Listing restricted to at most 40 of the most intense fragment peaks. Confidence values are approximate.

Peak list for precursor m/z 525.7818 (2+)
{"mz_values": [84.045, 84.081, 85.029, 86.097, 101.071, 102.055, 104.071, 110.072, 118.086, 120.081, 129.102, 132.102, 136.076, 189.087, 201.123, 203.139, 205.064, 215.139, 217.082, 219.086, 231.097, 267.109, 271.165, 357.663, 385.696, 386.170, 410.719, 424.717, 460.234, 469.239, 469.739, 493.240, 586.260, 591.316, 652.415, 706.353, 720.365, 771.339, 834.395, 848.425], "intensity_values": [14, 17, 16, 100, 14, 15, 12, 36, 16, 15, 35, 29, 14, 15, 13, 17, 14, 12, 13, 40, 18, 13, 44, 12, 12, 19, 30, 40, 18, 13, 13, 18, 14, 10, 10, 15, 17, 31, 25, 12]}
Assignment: SLPVHGEQAL (fair)
Identified fragments: 84.045 [immonium E-H2O], 86.097 [immonium L/I], 101.071 [immonium Q], 102.055 [immonium E], 110.072 [immonium H], 132.102 [y1], 201.123 [b2], 203.139 [y2], 424.717 [b8²⁺], 720.365 [b7], 848.425 [b8]

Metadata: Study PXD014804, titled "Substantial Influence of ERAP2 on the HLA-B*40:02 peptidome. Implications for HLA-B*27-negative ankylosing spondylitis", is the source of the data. The sample originates from Homo sapiens. Conditions of this sample: strain: HMy2.C1R transfected with HLA-B*40:02; material: B lymphoblastoid cells; extract: HLA class I-bound peptides (W6/32 immunoaffinity, acid elution). Protease digestion: not performed. Instrument: Q Exactive (fragmentation by HCD).